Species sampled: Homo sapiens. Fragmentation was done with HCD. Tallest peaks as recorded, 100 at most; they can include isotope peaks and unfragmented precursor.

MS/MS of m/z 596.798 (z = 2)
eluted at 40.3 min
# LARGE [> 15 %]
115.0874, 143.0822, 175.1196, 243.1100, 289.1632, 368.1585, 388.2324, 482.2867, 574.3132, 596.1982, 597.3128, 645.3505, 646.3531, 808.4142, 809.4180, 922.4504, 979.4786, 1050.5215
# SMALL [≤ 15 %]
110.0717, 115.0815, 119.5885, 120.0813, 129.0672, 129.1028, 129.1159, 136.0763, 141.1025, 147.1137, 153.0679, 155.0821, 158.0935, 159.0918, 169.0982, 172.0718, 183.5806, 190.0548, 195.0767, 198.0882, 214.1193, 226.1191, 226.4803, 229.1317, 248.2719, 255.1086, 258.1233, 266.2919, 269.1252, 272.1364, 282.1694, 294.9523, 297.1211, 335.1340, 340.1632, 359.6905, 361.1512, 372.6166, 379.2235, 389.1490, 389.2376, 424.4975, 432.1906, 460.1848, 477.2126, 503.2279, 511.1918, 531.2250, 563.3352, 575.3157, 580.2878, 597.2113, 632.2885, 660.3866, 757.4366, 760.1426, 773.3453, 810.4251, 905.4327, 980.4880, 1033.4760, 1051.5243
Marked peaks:
y_1 +R 175.1196
y_2 +N 289.1632
y_3 +V 388.2324
y_4 +W 574.3132
y_5 +A 645.3505
y_6 +Y 808.4142
y_7 +N 922.4504
y_8 +G 979.4786
y_9 +A 1050.5215
b_2 +AA 143.0822
b_3 +A 214.1193
y_1-NH3 158.0935
y_2-NH3 272.1364
y_7-NH3 905.4327
b_5-NH3 368.1585
b_6-NH3 531.2250
a_2 115.0874
int AG 129.0672
int GN 172.0718
int AGN 243.1100
int AW 258.1233
int GNY 335.1340
imm(R) 129.1159
imm(Y) 136.0763
imm(W) 159.0918
y_3 isotope 389.2376
y_4 isotope 575.3157
y_5 isotope 646.3531
y_6 isotope 809.4180
y_6 2nd isotope 810.4251
y_8 isotope 980.4880
y_9 isotope 1051.5243
Leading candidate: AAAGNYAWVNR [0.99]
Intensity explained: 63%
Bond coverage: 9 of 10
Source protein: RNA-splicing ligase RtcB homolog (RTCB, Q9Y3I0)
Position in protein: 311-321
Species: Homo sapiens
Precursor neutral mass: 1191.581 Da